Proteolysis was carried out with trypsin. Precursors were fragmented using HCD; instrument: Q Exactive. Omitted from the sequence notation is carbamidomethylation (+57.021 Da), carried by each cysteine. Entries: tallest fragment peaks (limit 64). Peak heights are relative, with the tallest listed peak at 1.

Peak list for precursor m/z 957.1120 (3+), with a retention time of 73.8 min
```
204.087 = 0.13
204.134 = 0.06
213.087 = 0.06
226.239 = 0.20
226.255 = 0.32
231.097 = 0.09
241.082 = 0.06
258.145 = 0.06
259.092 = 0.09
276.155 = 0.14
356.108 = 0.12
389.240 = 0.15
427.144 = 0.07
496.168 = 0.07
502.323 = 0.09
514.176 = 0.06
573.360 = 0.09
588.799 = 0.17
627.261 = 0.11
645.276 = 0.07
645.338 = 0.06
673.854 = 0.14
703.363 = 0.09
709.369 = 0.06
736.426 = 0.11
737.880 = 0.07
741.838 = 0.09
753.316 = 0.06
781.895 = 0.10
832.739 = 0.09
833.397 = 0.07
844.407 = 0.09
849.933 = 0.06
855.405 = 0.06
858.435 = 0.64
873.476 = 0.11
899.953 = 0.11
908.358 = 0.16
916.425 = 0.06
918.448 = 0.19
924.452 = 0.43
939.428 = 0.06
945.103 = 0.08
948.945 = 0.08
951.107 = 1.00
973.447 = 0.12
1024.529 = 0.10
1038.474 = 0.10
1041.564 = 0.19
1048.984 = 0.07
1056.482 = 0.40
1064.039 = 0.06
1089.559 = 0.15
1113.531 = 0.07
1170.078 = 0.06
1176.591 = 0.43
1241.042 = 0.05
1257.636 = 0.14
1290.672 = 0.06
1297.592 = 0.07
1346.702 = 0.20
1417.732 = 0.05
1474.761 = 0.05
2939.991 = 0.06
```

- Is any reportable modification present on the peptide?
  Yes, it carries phosphorylation on T10.

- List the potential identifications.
  EEDASLKAET[+79.9663]PGSGAGISSEHYAILEK - confident

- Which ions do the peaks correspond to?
  951.107 precursor-H2O(3+), 858.435 y17(2+), 924.452 precursor-H3PO4(3+), 1176.591 y10, 1056.482 b10-H3PO4, 1346.702 y12, 588.799 y10(2+), 1089.559 y9, 389.240 y3, 276.155 y2, 673.854 y12(2+), 356.108 b3-H2O, 973.447 b9, 627.261 b6-H2O, 873.476 y7, 736.426 y6, 899.953 y18-H3PO4(2+), 231.097 a2, 844.407 b8, 741.838 b16-H3PO4(2+), 259.092 b2, 502.323 y4, 832.739 y24(3+), 573.360 y5, 948.945 y18(2+), 427.144 b4-H2O, 1297.592 b25(2+), 1048.984 y20(2+), 737.880 y14(2+), 645.276 b6, 241.082 b2-H2O, 514.176 b5-H2O, 709.369 y13(2+), 645.338 y11(2+), 1064.039 y21-H3PO4(2+), 258.145 y2-H2O, 849.933 y17-NH3(2+), 753.316 b15-H2O(2+), 1417.732 y13, 1474.761 y14, 1241.042 b24(2+)